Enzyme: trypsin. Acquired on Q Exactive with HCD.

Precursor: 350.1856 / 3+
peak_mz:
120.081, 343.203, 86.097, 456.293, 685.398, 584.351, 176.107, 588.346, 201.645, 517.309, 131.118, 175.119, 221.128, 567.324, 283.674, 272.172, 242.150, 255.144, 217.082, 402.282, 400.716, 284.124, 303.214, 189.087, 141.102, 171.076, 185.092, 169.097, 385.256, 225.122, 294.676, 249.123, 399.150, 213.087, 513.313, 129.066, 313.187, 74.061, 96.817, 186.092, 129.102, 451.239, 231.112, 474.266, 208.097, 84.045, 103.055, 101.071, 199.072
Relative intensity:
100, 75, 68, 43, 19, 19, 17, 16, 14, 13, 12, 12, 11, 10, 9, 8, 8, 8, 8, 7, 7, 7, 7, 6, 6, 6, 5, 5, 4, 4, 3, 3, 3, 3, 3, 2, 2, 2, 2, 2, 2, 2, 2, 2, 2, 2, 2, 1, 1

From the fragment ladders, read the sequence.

The precursor m/z of 350.1856 at charge 3+ translates to a neutral mass of 1047.535 Da.

Reading the y ions from the C-terminus, with water plus a proton (19.018) as the start:
y1 175.119: +156.101 = R
y2 303.214: +128.095 = K
y3 402.282: +99.068 = V
y4 517.309: +115.027 = D
y5 588.346: +71.037 = A
y6 685.398: +97.052 = P
End of the y ladder to MH+: 363.14 = residues not identified by this step

Combined: <gap 363.14>PADVKR. These steps give only the mass of each gap.

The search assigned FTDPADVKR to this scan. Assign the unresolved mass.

Gap 363.14 -> FTD (363.143)
The whole peptide comes to 1047.535 Da, against 1047.535 measured.

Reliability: 99%
Ions assigned: 120.081 -> imm. F, 343.203 -> y6 2+, 685.398 -> y6, 588.346 -> y5, 201.645 -> y3 2+, 517.309 -> y4, 175.119 -> y1, 221.128 -> a2, 217.082 -> TD internal, 402.282 -> y3, 400.716 -> y7 2+, 284.124 -> DPA internal, 303.214 -> y2, 189.087 -> TD-CO internal, 141.102 -> PA-CO internal, 185.092 -> DP-CO internal, 169.097 -> PA internal, 385.256 -> y3-NH3, 294.676 -> y5 2+, 249.123 -> b2, 399.150 -> DPAD internal, 213.087 -> DP internal, 74.061 -> imm. T, 451.239 -> y8 2+, 231.112 -> b2-H2O, 199.072 -> TD-H2O internal